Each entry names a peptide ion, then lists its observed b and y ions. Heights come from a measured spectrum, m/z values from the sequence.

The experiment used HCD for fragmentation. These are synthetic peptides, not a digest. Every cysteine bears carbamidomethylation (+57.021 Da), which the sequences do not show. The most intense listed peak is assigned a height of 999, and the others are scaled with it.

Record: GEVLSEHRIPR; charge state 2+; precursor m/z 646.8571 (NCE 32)
175.119 615 y1+
187.071 307 b2+
272.172 435 y2+
286.140 512 b3+
339.712 922 y5++
385.256 205 y3+
404.233 51 y6++
447.749 102 y7++
454.733 51 b8++
486.256 51 b5+
504.291 128 y8++
541.357 51 y4+
553.825 999 y9++
559.801 51 b10++
678.416 179 y5+
752.357 51 b7+
807.458 51 y6+
894.490 154 y7+
908.458 205 b8+
1007.574 51 y8+
1021.543 230 b9+
1118.595 51 b10+

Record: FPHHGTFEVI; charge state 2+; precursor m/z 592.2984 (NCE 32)
132.102 380 y1+
231.170 310 y2+
245.128 60 b2+
339.161 90 b6++
382.187 70 b3+
412.696 150 b7++
477.217 699 b8++
519.246 120 b4+
526.751 100 b9++
576.268 30 b5+
677.315 210 b6+
824.384 230 b7+
953.426 999 b8+
1052.495 170 b9+

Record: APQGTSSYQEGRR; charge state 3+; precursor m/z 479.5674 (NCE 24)
169.097 166 b2+
297.156 28 b3+
448.223 55 y7++
491.739 83 y8++
542.257 111 b6+
570.773 943 y10++
634.803 999 y11++
683.329 111 y12++

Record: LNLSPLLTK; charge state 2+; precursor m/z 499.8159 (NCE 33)
147.113 110 y1+
228.134 879 b2+
248.160 180 y2+
286.194 40 y5++
341.218 60 b3+
361.245 220 y3+
474.329 60 y4+
571.381 999 y5+
638.387 20 b6+
658.413 699 y6+
771.497 669 y7+
885.540 380 y8+

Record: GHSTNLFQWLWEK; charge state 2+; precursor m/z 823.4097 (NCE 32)
147.113 130 y1+
195.088 999 b2+
276.155 160 y2+
282.120 230 b3+
383.167 20 b4+
462.235 440 y3+
497.210 70 b5+
536.254 30 b9++
575.319 220 y4+
610.294 120 b6+
685.836 10 b11++
757.363 90 b7+
761.398 210 y5+
794.899 50 y12++
885.421 150 b8+
889.457 110 y6+
1036.525 210 y7+
1071.501 120 b9+
1149.609 100 y8+
1184.585 140 b10+
1263.652 110 y9+
1364.700 180 y10+
1370.664 40 b11+
1451.732 360 y11+
1499.707 10 b12+

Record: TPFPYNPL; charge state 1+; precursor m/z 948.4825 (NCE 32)
199.108 320 b2+
229.155 509 y2+
343.198 609 y3+
346.176 529 b3+
443.229 250 b4+
603.314 999 y5+
606.292 250 b5+
720.335 589 b6+